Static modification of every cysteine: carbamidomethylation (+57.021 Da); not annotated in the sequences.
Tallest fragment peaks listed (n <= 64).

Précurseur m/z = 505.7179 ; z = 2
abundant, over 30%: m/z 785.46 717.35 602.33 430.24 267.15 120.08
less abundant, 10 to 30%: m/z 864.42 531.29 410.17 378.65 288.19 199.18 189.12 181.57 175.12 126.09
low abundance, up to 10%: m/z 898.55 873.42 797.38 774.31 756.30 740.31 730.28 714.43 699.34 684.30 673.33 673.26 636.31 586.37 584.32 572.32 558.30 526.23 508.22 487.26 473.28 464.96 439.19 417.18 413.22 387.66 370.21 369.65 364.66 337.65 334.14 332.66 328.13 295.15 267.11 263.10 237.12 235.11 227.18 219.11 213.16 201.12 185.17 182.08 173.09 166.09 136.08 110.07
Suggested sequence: HETASM(ox)TAF
Estimated probability: 0.85
Alternative assignments: none found
PTMs: oxidation on M6
Theoretical neutral mass: 1009.4175 Da
Precursor error: +3.7 ppm
Matched intensity: 25%
Bond coverage: 6 of 8
From protein: Glutamine synthetase (GLN1, P32288)
Position in protein: 297-305
Observed mass: 1009.421 Da
Peaks accounted for:
F immonium	120.08
b7-H2O++	378.65
y1	166.09
b5-H2O	508.22
b6-H2O++	328.13
b5	526.23
b7-H2O	756.30
H immonium	110.07
y2-H2O	219.11
b4	439.19
b2	267.11
b6	673.26
b7	774.31
y2	237.12
b7++	387.66

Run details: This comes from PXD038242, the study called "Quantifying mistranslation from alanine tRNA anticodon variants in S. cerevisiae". The sample was obtained from Saccharomyces cerevisiae. Enzyme used for proteolysis: trypsin. Instrument: Orbitrap Eclipse, HCD.